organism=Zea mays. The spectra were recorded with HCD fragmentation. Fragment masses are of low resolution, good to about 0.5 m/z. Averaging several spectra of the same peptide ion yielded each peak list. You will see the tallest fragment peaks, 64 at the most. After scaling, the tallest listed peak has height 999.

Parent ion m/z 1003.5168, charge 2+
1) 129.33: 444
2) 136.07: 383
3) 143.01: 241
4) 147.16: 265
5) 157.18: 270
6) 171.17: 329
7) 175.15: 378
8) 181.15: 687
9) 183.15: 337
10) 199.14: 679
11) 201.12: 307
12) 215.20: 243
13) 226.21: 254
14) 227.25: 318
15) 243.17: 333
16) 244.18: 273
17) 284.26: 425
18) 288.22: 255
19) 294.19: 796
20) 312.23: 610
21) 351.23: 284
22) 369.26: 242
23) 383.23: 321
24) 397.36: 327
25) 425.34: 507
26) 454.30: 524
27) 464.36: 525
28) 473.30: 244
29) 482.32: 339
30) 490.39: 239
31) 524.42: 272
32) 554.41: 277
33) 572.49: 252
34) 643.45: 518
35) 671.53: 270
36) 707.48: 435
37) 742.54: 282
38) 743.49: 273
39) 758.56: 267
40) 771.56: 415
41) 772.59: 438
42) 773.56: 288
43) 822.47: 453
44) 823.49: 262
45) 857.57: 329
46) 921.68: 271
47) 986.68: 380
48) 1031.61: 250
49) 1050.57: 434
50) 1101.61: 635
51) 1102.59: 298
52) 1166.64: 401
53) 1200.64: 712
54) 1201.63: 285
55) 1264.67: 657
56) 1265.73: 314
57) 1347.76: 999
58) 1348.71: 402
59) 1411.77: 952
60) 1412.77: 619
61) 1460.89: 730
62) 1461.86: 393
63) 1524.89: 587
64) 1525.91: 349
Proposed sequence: VAPTIIFVDEVDSM[Oxidation]LGQR [very high]
Elemental formula: C88H144N22O29S
Theoretical neutral mass: 2005.0190 Da
Intensity explained: 32%
Backbone bonds with an ion: 11 of 17
Residues the ladder does not order: V1-A2, P3-T4, V8-D9, S13-M14, L15-Q17
Explained peaks:
| m/z | ion |
|---|---|
| 157.18 | y1-H2O |
| 171.17 | b2 |
| 175.15 | y1 |
| 351.23 | b4-H2O |
| 369.26 | b4 |
| 464.36 | b5-H2O |
| 473.30 | y4 |
| 482.32 | b5 |
| 707.48 | y6 |
| 742.54 | b7 |
| 822.47 | y7 |
| 823.49 | y7 13C |
| 921.68 | y8 |
| 1050.57 | y9 |
| 1264.67 | y11 |
| 1265.73 | y11 13C |
| 1411.77 | y12 |
| 1412.77 | y12 13C |
| 1524.89 | y13 |
| 1525.91 | y13 13C |